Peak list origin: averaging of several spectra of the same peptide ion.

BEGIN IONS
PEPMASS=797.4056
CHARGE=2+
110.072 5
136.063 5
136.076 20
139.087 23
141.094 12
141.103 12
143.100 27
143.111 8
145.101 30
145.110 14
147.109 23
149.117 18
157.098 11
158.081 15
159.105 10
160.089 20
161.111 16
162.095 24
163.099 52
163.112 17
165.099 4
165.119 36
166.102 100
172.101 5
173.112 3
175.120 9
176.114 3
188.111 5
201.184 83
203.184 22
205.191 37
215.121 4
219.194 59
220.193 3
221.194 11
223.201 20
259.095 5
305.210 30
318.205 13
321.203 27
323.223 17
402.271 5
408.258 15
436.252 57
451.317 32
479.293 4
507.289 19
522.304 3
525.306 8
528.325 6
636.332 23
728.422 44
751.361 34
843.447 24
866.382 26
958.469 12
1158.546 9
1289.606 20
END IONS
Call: [iTRAQ8plex]-MAEN[Deamidated]N[Deamidated]GGYK[iTRAQ8plex] (0.99)
Matched intensity: 29% | Cleavages seen: 6 of 8 | Source protein: Fructose-bisphosphate aldolase class 1 (fbaB, P0A991) | Organism: Escherichia coli
Ion assignments:
ion	m/z
y1	451.317
y4	728.422
y5	843.447
y6	958.469
y8	1158.546
b1	436.252
b2	507.289
b3	636.332
b4	751.361
b5	866.382
a1	408.258
a2	479.293
imm(Y)	136.076
intact tag	305.210

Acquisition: The specimen is from Escherichia coli. Fragmentation method: HCD.